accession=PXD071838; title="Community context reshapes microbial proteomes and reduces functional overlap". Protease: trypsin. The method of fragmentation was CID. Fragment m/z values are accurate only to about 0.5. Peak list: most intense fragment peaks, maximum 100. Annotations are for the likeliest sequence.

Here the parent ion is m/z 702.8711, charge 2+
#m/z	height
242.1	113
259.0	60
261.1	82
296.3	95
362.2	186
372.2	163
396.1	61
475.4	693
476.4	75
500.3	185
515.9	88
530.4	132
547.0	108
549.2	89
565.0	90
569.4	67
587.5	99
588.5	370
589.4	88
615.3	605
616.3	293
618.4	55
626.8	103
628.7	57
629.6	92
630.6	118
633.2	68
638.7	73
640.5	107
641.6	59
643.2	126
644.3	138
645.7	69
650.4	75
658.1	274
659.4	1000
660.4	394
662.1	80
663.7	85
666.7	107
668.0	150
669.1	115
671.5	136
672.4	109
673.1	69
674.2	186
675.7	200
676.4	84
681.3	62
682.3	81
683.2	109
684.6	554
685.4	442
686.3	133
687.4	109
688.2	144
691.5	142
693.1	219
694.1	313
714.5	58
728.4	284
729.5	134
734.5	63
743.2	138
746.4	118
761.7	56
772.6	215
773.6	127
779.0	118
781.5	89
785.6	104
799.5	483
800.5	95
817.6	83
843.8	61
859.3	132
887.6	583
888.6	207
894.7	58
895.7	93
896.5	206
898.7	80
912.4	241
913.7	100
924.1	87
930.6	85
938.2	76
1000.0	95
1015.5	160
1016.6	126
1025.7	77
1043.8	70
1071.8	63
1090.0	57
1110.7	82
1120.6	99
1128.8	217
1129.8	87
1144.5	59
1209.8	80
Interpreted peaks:
261.1  y(3) +GGK
475.4  y(5) +LT
588.5  y(6) +I
659.4  y(7) +A
772.6  y(8) +I
887.6  y(9) +D
1015.5  y(10) +Q
1128.8  y(11) +L
565.0  y(11)++
638.7  y(12)++ +M[Oxidation]
633.2  b(5)
746.4  b(6) +I
817.6  b(7) +A
930.6  b(8) +I
1043.8  b(9) +L
1144.5  b(10) +T
259.0  b(2)-H2O
372.2  b(3)-H2O
500.3  b(4)-H2O
615.3  b(5)-H2O
728.4  b(6)-H2O
799.5  b(7)-H2O
912.4  b(8)-H2O
1025.7  b(9)-H2O
362.2  y(4) or a(3)
694.1  parent-H2O++
476.4  y(5) isotope
589.4  y(6) isotope
660.4  y(7) isotope
729.5  b(6)-H2O isotope
773.6  y(8) isotope
800.5  b(7)-H2O isotope
888.6  y(9) isotope
1016.6  y(10) isotope
1129.8  y(11) isotope
Hits:
1. EM[Oxidation]LQDIAILTGGK (confidence 99%)
PTMs: oxidation on M2 | Formula: C60H105N15O21S | Theoretical neutral mass: 1403.7330 Da | Error: -3.8 ppm | Share of listed intensity explained: 51% | Bonds covered: 10 of 12 | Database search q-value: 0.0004 | Neutral mass: 1403.728 Da